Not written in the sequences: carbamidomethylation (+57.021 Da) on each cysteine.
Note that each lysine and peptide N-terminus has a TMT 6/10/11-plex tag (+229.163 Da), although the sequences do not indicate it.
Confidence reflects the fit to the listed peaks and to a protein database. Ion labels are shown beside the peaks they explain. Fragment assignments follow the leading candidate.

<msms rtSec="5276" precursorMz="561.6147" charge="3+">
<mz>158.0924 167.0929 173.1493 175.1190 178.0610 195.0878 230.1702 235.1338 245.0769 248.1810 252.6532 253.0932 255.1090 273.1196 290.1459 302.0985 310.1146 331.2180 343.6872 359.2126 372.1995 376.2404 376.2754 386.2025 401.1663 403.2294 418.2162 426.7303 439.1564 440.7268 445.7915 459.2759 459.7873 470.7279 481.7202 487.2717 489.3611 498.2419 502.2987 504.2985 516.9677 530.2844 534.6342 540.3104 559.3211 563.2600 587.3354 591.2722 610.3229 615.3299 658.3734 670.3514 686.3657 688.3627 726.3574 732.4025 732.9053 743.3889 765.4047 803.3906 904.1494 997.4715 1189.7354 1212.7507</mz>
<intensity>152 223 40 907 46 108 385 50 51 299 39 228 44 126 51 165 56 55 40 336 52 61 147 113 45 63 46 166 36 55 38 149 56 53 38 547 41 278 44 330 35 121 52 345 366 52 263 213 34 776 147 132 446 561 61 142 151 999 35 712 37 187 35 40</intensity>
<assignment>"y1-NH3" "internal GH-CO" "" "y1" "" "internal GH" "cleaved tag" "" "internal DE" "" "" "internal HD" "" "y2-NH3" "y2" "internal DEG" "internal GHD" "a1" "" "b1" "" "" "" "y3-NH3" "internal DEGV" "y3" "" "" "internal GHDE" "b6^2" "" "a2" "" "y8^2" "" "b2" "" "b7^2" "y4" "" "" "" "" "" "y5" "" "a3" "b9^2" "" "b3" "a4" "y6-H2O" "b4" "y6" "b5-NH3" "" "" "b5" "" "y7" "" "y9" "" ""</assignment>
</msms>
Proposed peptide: EQQAGHDEGVLDR [0.99]
Modified residues: only the fixed ones; Elemental formula: C66[13C]4H112N21[15N]O26; Share of listed intensity explained: 78%; Bonds covered: 12 of 12; Protein match: Bone morphogenetic protein receptor type-2 (BMPR2, Q13873); Position in protein: 874-886; Organism: Homo sapiens; Residues the ladder does not order: none

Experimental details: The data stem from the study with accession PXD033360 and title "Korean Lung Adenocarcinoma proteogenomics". The sample was obtained from Homo sapiens. Experimental condition: material: lung tissue; clinical group: never-smoker lung adenocarcinoma without EGFR or ALK alteration; extract: tryptic peptides, high-pH reversed-phase fraction, global proteome; fraction: 17. Digest: trypsin. Instrument: Q Exactive, HCD.